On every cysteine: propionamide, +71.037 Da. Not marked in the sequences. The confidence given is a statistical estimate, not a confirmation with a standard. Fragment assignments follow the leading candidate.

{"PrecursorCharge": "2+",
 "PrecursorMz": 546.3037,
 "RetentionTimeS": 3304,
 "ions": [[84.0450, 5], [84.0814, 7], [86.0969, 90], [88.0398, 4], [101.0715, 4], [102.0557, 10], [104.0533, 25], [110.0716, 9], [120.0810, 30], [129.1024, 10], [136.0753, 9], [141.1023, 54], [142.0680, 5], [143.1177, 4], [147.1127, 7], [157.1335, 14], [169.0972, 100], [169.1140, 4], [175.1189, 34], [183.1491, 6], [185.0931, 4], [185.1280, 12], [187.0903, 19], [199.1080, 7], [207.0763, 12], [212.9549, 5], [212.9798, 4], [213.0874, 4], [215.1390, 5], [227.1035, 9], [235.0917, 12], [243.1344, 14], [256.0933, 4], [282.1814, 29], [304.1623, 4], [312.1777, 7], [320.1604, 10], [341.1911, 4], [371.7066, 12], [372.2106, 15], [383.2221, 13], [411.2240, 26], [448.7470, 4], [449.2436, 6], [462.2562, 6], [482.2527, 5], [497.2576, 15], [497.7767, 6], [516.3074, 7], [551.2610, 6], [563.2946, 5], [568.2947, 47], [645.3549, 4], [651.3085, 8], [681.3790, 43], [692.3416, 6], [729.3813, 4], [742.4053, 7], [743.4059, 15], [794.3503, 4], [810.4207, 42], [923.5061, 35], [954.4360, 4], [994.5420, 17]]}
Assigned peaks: y1+ +R (175.1189); y2+ +H (312.1777); y4+ +NA (497.2576); y5+ +A (568.2947); y6+ +I (681.3790); y6++ (341.1911); y7+ +E (810.4207); y8+ +L (923.5061); y8++ (462.2562); y9+ +A (994.5420); y9++ (497.7767); b2+ +PA (169.0972); b3+ +L (282.1814); b4+ +E (411.2240); a2+ (141.1023); AL-CO internal (157.1335); AL internal (185.1280); LE-CO internal (215.1390); LE internal (243.1344); imm. E-H2O (84.0450); imm. L/I (86.0969); imm. E (102.0557); imm. H (110.0716)
Best candidate: PALEIANAHR
Probability correct: 99%
Chemical formula: C47H78N16O14; Theoretical neutral mass: 1090.5883 Da; Error: +4.1 ppm; Backbone bonds with an ion: 8 of 9; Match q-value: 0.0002; Organism: Bos taurus; Specificity: one end was not made by the enzyme

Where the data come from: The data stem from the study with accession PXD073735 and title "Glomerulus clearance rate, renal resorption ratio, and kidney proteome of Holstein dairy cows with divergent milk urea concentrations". This sample is of Bos taurus origin. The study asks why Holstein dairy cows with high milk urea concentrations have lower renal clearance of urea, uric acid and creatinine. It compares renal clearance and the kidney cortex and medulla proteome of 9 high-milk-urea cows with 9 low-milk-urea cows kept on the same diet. Experimental condition: strain: German Holstein; material: kidney cortex and medulla; medium: total mixed ration, 15% crude protein. The protease here was trypsin. Instrument for these spectra: Q Exactive HF.